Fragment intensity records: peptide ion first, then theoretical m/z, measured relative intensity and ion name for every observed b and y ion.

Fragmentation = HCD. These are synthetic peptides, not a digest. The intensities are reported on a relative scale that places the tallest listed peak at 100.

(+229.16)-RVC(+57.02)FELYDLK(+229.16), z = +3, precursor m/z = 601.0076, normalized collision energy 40
193.6393 9 b1++
243.1735 2 b2++
323.1888 9 b3++
376.2757 61 y1
386.2713 9 b1
396.7230 8 b4++
461.2443 100 b5++
485.3397 7 b2
489.3598 86 y2
517.7864 24 b6++
599.3181 8 b7++
604.3867 63 y3
645.3704 3 b3
656.8315 50 b8++
713.3735 2 b9++
767.4501 40 y4
792.4388 5 b4
880.5341 13 y5
921.4814 45 b5
1009.5767 4 y6
1034.5654 12 b6
1197.6288 3 b7
1312.6558 23 b8
1316.6758 1 y8
1415.7443 1 y9
1425.7397 1 b9

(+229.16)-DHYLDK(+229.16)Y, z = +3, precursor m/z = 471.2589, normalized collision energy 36
182.0812 2 y1
241.6317 12 b2++
323.1633 6 b3++
345.1971 31 b1
437.2188 5 b5++
482.2561 100 b2
539.3391 35 y2
645.3194 14 b3
654.3660 32 y3
767.4501 21 y4
873.4304 2 b5
930.5134 2 y5

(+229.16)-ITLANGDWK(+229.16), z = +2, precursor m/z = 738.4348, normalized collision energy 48
343.2543 91 b1
376.2757 48 y1
444.3019 100 b2
557.3860 36 b3
562.3550 73 y2
628.4232 19 b4
677.3820 6 y3
734.4034 7 y4
742.4661 6 b5
848.4464 6 y5
914.5145 14 b7
919.4835 5 y6
1032.5675 3 y7
1133.6152 3 y8

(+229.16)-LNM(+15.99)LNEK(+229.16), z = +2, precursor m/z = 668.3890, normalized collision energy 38
343.2543 100 b1
376.2757 83 y1
457.2972 67 b2
505.3183 33 y2
619.3613 67 y3
732.4453 33 y4

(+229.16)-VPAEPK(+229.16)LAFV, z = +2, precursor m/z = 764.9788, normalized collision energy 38
265.1547 2 y2
329.2386 100 b1
426.2914 2 b2
497.3285 3 b3
540.8445 10 b6++
597.3865 13 b7++
600.8631 4 y9++
626.3711 15 b4
632.9051 18 b8++
706.4393 6 b9++
806.5338 2 y5
903.5865 40 y6
1032.6292 5 y7
1103.6663 3 y8
1200.7190 49 y9

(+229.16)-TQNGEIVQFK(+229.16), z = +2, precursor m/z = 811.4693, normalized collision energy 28
331.2179 56 b1
376.2757 95 y1
459.2765 46 b2
523.3442 86 y2
573.3194 45 b3
630.3409 17 b4
651.4027 100 y3
750.4711 72 y4
759.3834 77 b5
863.5552 47 y5
872.4675 73 b6
971.5359 73 b7
992.5978 12 y6
1049.6193 29 y7
1099.5945 54 b8
1163.6622 24 y8
1246.6630 36 b9
1291.7208 19 y9

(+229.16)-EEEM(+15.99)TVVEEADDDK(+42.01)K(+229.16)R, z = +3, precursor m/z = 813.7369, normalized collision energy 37
175.1190 51 y1
266.6920 5 y2++
351.7448 100 y3++
359.2128 48 b1
409.2583 82 y4++
466.7718 80 y5++
488.2554 47 b2
524.2852 5 y6++
532.3768 4 y2
559.8038 24 y7++
617.2980 49 b3
624.3251 18 y8++
688.8464 10 y9++
702.4824 23 y3
738.3806 8 y10++
787.9148 29 y11++
817.5093 14 y4
838.4387 7 y12++
865.3810 12 b5
932.5363 11 y5
964.4495 7 b6
1047.5632 6 y6
1118.6003 8 y7
1247.6429 7 y8
1376.6855 9 y9
1475.7539 5 y10

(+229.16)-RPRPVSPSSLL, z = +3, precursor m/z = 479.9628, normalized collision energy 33
132.1019 32 y1
245.1860 8 y2
386.2713 3 b1
461.7928 3 b6++
553.8352 18 b8++
597.3513 100 b9++
653.8933 38 b10++

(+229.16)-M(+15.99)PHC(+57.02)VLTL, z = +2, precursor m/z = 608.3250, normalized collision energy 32
132.1019 1 y1
233.1496 10 y2
346.2336 2 y3
377.2056 6 b1
386.1776 100 b4++
435.7118 86 b5++
492.2538 26 b6++
542.7777 4 b7++
611.3173 9 b3
771.3480 3 b4
870.4163 2 b5
983.5004 1 b6

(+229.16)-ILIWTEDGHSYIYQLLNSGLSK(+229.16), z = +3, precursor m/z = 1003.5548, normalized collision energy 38
343.2543 26 b1
376.2757 36 y1
456.3383 32 b2
463.3078 40 y2
569.4224 43 b3
576.3918 11 y3
633.4133 37 y4
647.8533 61 b9++
691.3693 100 b10++
720.4453 36 y5
755.5017 14 b4
772.9009 42 b11++
829.4430 37 b12++
834.4882 53 y6
856.5494 9 b5
910.9747 19 b13++
947.5723 45 y7
975.0040 12 b14++
985.5920 9 b6
1031.5460 3 b15++
1060.6564 21 y8
1100.6189 19 b7
1157.6404 31 b8
1188.7150 10 y9
1294.6993 3 b9
1351.7783 13 y10

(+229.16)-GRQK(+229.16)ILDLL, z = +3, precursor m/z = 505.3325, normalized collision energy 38
132.1019 45 y1
222.1500 18 b2++
245.1860 27 y2
443.2928 27 b2
464.8083 9 b4++
521.3503 27 b5++
571.3514 18 b3
577.8923 9 b6++
614.4030 36 y8++
635.4058 100 b7++